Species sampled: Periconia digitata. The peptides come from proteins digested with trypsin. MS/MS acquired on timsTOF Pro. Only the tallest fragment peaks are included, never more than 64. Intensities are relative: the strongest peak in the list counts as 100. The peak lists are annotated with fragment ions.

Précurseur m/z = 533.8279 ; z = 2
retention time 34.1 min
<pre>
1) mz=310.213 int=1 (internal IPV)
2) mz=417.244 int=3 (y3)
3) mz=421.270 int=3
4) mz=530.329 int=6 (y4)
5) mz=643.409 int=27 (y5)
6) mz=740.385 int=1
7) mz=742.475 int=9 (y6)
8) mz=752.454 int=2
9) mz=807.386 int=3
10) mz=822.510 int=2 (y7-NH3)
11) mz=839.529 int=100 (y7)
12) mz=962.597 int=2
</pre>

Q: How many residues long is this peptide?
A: It contains 9 residues.

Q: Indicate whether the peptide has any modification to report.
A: No modifications to list.

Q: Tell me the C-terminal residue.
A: Arginine, symbol R.

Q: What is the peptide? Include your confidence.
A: NIPVLLLER - very high